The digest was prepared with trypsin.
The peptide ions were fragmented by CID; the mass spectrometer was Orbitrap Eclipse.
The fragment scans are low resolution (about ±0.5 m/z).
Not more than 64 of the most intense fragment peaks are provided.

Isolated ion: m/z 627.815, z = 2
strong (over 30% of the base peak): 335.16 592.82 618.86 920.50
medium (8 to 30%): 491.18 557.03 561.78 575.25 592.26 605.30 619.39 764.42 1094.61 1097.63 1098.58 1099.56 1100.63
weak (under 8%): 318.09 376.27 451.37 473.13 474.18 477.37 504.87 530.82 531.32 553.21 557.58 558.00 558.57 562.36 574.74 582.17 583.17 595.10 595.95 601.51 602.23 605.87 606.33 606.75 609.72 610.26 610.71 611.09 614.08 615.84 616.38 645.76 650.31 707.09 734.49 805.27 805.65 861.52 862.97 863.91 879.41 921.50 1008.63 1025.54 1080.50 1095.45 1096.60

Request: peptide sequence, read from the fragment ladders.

The precursor at m/z 627.815, charge 2+, has a neutral mass of 1253.615 Da.

Reading from the C-terminal end, the y series starts at water plus a proton (19.018):
y2 335.16: +316.14 = a gap that fits C(+57.02) + R (order open)
y? 592.26: +257.10 = a gap that fits A + W, or C(+57.02) + P, or E + Q, or R + T (order open)
y? 879.41: +287.15 = a gap that fits M + R, or T + W (order open)
From the final y ion to the full peptide (MH+): 375.21 = A with the terminal +304.21

b series | from N-terminus | start H+ (1.007):
b1 376.27: +375.26 = A with the terminal +304.21
b2 477.37: +101.10 = T
b4 734.49: +257.12 = a gap that fits A + W, or C(+57.02) + P, or E + Q, or R + T (order open)
b? 920.50: +186.01 = a gap that fits W, or A + D, or E + G, or S + V (order open)
b? 1080.50: +160.00 = C(+57.02)
From the last b ion to the whole peptide (MH+ - H2O): 156.11 = R

Across the two ladders, b 477.37 to the complement of y 592.26: 186.00 = W
Across the two ladders, b 734.49 to the complement of y 592.26: 71.12 = A

These singly charged ions give only part of the sequence: [TMTpro]-ATWA[gap 186.01]C[Carbamidomethyl]R.

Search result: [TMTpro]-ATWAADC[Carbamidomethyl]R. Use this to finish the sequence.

AD weighs 186.064, for the gap of 186.01.
Peptide mass: 1253.615 Da (calculated).

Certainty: 0.99
Annotated peaks:
b6+: 920.50
y2+: 335.16
prec-H2O++: 618.86
y5-NH3+: 575.25
y5+: 592.26
b1+: 376.27
b6+ 13C: 921.50
y7+: 879.41
b4+: 734.49
y2-NH3+: 318.09
b2+: 477.37
b7+: 1080.50